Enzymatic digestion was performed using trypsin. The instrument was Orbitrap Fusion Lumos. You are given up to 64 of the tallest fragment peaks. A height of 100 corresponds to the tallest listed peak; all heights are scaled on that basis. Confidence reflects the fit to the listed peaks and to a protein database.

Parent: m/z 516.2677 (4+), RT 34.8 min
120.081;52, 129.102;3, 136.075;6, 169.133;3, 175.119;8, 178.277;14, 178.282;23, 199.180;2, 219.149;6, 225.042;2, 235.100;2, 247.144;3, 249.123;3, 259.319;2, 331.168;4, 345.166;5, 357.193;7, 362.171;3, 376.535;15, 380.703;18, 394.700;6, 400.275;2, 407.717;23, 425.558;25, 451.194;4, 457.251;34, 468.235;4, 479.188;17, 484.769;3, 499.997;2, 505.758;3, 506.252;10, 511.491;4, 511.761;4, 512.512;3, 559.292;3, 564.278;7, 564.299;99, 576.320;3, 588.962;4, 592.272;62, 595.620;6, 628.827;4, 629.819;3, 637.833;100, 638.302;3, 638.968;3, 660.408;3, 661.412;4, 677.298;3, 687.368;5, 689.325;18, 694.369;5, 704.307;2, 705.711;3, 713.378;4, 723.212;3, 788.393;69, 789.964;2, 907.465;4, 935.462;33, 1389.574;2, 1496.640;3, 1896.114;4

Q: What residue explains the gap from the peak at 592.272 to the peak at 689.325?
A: The gap comes to 97.053. The residue that fits is proline (P), residue mass 97.053.

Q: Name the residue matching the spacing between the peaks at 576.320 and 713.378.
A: Taking the difference yields 137.058, in agreement with histidine (H), residue mass 137.059.

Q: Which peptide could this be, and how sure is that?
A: (-17.03)-QETHLPVFVDVTHSTGRR, probability 99%

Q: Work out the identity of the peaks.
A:
ion	m/z
y(1)	175.12
y(5)	576.32
y(6)	713.38
y(6)++	357.19
y(7)++	407.72
y(8)++	457.25
y(10)++	564.30
y(10)+++	376.54
y(11)++	637.83
y(11)+++	425.56
y(12)++	687.37
b(4)	479.19
b(5)	592.27
b(6)	689.33
b(6)++	345.17
b(7)	788.39
b(7)++	394.70
b(8)	935.46
b(8)++	468.24
y(5)-NH3	559.29
y(9)-H2O++	505.76
y(9)-NH3++	506.25
y(11)-H2O++	628.83
a(4)	451.19
a(5)	564.28
a(8)	907.47
parent-H2O++++	511.76
int VF-CO	219.15
int VF	247.14
int FVD	362.17
imm F	120.08

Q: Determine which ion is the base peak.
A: Ion: y(11)++. m/z: 637.833. Corresponds to the last 11 residues (FVDVTHSTGRR), charge 2+.